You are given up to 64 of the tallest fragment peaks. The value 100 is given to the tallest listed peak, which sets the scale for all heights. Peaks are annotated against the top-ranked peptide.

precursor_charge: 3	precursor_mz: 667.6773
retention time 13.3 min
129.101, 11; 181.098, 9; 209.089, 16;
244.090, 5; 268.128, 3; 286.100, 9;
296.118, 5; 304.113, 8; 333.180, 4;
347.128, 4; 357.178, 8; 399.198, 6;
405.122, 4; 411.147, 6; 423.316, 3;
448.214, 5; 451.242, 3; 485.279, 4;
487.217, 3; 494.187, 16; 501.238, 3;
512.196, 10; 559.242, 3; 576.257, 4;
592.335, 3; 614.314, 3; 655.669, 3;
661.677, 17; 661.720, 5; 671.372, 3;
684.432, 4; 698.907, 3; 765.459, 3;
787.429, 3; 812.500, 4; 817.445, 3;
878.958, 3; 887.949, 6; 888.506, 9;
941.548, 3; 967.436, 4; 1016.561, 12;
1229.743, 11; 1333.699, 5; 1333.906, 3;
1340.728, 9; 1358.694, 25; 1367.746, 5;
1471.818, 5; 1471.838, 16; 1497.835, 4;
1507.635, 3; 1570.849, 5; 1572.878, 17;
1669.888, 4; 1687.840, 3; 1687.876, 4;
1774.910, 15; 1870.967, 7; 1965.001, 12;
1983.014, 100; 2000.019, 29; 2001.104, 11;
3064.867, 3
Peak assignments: 209.089 [b2-18], 286.100 [int SDT-18], 296.118 [b3-18], 304.113 [int SDT], 333.180 [y3], 357.178 [int IEN], 411.147 [b4-18], 448.214 [y4], 485.279 [int KIQD], 501.238 [int QDKE], 512.196 [b5-18], 559.242 [y5-17], 576.257 [y5], 661.677 [parent-18^3], 671.372 [y12-17^2], 817.445 [y7], 878.958 [y16-18^2], 887.949 [y16^2], 888.506 [y8], 967.436 [b9-18], 1016.561 [y9], 1340.728 [y12-18], 1358.694 [y12], 1471.818 [y13], 1572.878 [y14], 1669.888 [y15-18], 1687.876 [y15], 1774.910 [y16]
Leading candidate: EPSDTIENVKAKIQDKEG
Assignment confidence: 99%
Competing matches: none in contention
Monoisotopic mass: 2000.0062 Da | Error: +1.9 ppm | Explained intensity: 41% | Observed mass: 2000.010 Da | Residues the ladder does not order: E1-P2, E7-V9, K12-I13, K16-G18

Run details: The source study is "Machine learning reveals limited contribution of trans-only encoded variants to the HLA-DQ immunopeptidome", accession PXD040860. The sample is from Homo sapiens. Conditions of this sample: run type: fraction series; strain: IHW09031; material: HLA-homozygous B lymphoblastoid cells; medium: RPMI with 15% fetal bovine serum and sodium pyruvate; extract: HLA-DQ-bound peptides (SPVL3 antibody affinity eluate); fraction: RP-HPLC fraction 20. No protease step here; the peptides were measured undigested. The measurements were made on TripleTOF 5600.